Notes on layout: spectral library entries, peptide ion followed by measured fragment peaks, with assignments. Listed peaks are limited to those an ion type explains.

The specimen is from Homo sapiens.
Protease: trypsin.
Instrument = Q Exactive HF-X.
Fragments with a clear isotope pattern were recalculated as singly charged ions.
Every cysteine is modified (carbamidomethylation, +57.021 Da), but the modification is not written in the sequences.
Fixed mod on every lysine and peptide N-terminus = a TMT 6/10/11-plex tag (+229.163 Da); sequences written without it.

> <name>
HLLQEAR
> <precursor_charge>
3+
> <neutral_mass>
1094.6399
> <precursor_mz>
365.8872
# M/Z  rel. int. %  assignment
101.071  8  Imm-Q
110.071  17  Imm-H
112.087  12  Imm-R-NH3
158.092  17  y1-NH3
175.119  60  y1
184.118  10  b1^2+
229.130  8  y2-NH3
230.170  100  tag ion
246.156  28  y2
339.234  19  a1
375.199  13  y3
452.318  5  a2
480.313  32  b2
486.230  16  y4-NH3
503.257  28  y4
616.342  8  y5
//
Assignment confidence: 0.99

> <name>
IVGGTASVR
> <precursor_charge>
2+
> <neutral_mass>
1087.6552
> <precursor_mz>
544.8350
# M/Z  rel. int. %  assignment
112.087  9  Imm-R-NH3
158.092  17  y1-NH3
175.119  73  y1
230.170  100  tag ion
257.161  4  y2-NH3
315.259  17  a1
343.254  28  b1
344.194  5  y3-NH3
442.323  8  b2
556.367  4  b4
647.346  12  y7
657.414  12  b5
728.450  7  b6
746.415  22  y8
797.472  5  b7-H2O
815.482  14  b7
//
Assignment confidence: 0.99

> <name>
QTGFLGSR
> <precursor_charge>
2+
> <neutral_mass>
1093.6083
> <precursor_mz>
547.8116
# M/Z  rel. int. %  assignment
101.071  3  Imm-Q
112.087  8  Imm-R-NH3
120.081  18  Imm-F
158.092  14  y1-NH3
175.119  37  y1
230.170  100  tag ion
245.124  5  y2-NH3
302.145  9  y3-NH3
306.144  6  TGF internal
319.172  4  y3
330.234  8  a1
358.228  10  b1
415.229  4  y4-NH3
459.275  4  b2
516.296  19  b3
538.806  5  precursor-H2O^2+
539.292  5  precursor-NH3^2+
635.372  8  a4
636.343  5  y6
663.366  29  b4
737.390  11  y7
748.453  3  a5
776.451  9  b5
833.471  7  b6
//
Assignment confidence: 0.99